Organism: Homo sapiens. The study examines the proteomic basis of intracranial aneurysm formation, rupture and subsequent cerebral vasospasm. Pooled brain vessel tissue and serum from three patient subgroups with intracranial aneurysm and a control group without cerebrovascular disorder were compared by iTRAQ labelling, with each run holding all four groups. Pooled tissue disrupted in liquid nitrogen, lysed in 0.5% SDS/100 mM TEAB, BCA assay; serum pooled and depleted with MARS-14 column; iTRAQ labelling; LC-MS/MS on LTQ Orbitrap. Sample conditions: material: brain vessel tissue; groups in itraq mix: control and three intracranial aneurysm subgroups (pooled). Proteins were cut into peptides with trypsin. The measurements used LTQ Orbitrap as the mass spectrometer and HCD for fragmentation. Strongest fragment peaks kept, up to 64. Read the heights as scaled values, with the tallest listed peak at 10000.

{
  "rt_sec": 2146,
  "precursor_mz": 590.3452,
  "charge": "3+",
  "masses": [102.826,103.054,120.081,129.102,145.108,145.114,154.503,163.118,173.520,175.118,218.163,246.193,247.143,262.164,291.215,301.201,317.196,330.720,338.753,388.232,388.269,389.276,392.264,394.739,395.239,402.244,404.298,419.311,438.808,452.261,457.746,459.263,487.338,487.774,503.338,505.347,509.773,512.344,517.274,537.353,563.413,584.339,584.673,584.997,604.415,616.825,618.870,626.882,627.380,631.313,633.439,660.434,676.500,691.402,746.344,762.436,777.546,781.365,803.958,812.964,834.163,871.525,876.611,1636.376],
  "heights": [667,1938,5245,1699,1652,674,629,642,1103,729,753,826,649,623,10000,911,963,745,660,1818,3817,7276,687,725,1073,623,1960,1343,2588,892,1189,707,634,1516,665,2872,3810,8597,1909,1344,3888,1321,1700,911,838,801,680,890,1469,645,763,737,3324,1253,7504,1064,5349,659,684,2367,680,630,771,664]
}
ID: (itraq4)-TAAENDFVTLK(itraq4)K(itraq4)
Probability correct: 0.99
PTMs: an iTRAQ 4-plex tag on the N-terminus, an iTRAQ 4-plex tag on K11 and an iTRAQ 4-plex tag on K12 | Error: +2.3 ppm | Intensity explained: 61% | Bonds covered: 11 of 11 | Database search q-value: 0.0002 | Protein match: Keratin, type II cytoskeletal 2 epidermal (KRT2, P35908) | Residues: 276-287 | Organism: Homo sapiens | Neutral mass: 1768.014 Da | Residues the ladder does not order: none
Annotation: 120.081 is Imm-F; 145.108 is tag ion; 218.163 is a1; 247.143 is internal FV; 291.215 is y1; 317.196 is b2; 338.753 is y3^2+; 388.232 is b3; 389.276 is y4^2+; 438.808 is y5^2+; 487.338 is internal TLK(itraq4); 503.338 is y6-H2O^2+; 512.344 is y6^2+; 517.274 is b4; 563.413 is y2; 584.339 is prec-H2O^3+; 584.673 is prec-NH3^3+; 626.882 is y8^2+; 631.313 is b5; 676.500 is y3; 691.402 is y9^2+; 746.344 is b6; 762.436 is y11^2+; 777.546 is y4; 876.611 is y5